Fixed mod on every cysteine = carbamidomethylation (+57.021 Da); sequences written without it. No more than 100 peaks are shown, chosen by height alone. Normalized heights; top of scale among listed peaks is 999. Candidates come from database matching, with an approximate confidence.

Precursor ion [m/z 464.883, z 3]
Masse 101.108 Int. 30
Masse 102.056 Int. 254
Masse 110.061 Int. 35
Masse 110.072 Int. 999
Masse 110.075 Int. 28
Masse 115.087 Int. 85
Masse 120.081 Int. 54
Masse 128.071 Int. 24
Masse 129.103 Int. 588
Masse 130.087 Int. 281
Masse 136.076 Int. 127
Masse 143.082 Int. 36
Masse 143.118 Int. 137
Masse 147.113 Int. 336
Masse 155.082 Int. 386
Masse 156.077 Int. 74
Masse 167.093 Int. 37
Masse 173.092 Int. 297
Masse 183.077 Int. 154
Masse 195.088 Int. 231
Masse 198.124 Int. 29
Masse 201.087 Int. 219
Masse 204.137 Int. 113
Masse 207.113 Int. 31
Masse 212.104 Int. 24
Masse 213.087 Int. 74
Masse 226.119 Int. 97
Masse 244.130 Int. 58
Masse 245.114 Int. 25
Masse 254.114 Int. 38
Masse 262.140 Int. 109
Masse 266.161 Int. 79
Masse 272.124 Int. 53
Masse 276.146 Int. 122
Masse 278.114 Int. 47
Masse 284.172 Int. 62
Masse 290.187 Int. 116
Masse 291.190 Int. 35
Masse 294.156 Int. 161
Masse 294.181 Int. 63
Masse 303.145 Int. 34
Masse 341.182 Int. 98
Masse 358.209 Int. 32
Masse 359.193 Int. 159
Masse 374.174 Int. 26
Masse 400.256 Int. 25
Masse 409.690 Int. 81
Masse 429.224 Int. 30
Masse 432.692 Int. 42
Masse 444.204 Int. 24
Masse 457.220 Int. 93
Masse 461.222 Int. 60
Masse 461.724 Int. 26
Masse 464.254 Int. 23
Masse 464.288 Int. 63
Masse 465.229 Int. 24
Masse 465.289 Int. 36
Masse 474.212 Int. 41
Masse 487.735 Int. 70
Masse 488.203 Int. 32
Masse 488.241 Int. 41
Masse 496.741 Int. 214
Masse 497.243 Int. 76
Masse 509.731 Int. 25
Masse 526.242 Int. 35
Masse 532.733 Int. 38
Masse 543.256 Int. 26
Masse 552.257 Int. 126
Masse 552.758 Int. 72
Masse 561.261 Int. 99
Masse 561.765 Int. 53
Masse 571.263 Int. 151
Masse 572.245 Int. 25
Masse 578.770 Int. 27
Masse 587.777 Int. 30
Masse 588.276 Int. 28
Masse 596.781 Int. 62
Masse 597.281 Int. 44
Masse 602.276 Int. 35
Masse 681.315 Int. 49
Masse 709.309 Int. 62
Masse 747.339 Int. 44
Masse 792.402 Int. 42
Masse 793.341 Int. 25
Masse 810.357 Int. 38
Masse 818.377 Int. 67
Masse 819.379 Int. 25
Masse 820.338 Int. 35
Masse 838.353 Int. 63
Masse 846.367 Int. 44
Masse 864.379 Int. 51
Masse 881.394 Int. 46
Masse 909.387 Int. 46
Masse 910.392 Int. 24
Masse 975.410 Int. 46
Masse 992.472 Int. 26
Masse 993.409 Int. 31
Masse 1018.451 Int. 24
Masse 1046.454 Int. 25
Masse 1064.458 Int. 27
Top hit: EAAEAYRASCHK
Certainty: 99%
Not ruled out: -
PTMs: only the fixed ones
Chemical formula: C57H89N19O20S
Explained intensity: 54%
Protein's organism: Mus musculus
Stretches of unproven order: E1-A2, Y6-R7, A8-S9
Assigned peaks:
- imm K, 101.108
- a1, 102.056
- imm H, 110.072
- int(AA-CO), 115.087
- y1-H2O, 129.103
- y1-NH3, 130.087
- imm Y, 136.076
- int(AA), 143.082
- y1, 147.113
- a2, 173.092
- b2-H2O, 183.077
- b2, 201.087
- a3, 244.130
- b3-H2O, 254.114
- y2-H2O, 266.161
- b3, 272.124
- y2, 284.172
- y3, 444.204
- y7^2+, 461.222
- y7^2+ 13C, 461.724
- y8-H2O^2+, 487.735
- y8-H2O^2+ 13C, 488.241
- y8^2+, 496.741
- y8^2+ 13C, 497.243
- y9-H2O^2+, 552.257
- y9-H2O^2+ 13C, 552.758
- y9^2+, 561.261
- y9^2+ 13C, 561.765
- y10-H2O^2+, 587.777
- y10-H2O^2+ 13C, 588.276
- y10^2+, 596.781
- y10^2+ 13C, 597.281
- y5, 602.276
- y8, 992.472
Probably co-isolated: HGVYNPNK (2+), giving b2 195.088, b3 294.156, y3 358.209, b4 457.220, b5 571.263

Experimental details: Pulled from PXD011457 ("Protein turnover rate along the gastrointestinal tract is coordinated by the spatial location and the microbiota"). The sample material stems from Mus musculus. Recorded for this sample: fraction: SAX fraction pH 11. The peptides result from digestion with trypsin. These are HCD spectra.